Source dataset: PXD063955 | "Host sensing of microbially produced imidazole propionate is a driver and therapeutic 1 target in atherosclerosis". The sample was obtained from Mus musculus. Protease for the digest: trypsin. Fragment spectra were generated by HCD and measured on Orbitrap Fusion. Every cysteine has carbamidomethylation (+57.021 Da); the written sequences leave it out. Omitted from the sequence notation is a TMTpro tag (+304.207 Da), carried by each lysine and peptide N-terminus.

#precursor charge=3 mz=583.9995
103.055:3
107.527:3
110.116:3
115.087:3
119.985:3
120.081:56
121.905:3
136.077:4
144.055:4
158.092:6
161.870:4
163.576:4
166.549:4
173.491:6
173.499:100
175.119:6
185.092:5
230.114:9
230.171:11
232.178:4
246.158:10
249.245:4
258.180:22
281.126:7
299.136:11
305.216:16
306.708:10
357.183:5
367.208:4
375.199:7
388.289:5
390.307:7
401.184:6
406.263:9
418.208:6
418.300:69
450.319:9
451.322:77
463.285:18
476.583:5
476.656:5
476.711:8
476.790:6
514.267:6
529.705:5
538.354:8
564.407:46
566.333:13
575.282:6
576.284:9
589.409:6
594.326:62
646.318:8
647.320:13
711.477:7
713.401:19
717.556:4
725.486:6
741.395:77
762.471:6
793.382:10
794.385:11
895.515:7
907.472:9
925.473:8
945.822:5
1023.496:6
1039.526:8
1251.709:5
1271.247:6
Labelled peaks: {"451.322": "y1", "564.407": "y2", "711.477": "y3", "406.263": "b1", "463.285": "b2", "594.326": "b3", "741.395": "b4", "925.473": "b6", "1039.526": "b7", "907.472": "b6-H2O", "566.333": "a3", "713.401": "a4", "185.092": "internal PS", "281.126": "internal PSN-H2O", "299.136": "internal PSN", "120.081": "Imm-F", "305.216": "whole tag"}
Rank 1: TGMFPSNFIK
Estimated confidence: secure
Elemental formula: C69[13C]14H130N14[15N]4O20S
Calculated monoisotopic mass: 1748.9781 Da
Mass error: -0.8 ppm
Intensity explained: 48%
Bond coverage: 8 of 9
Observed mass: 1748.977 Da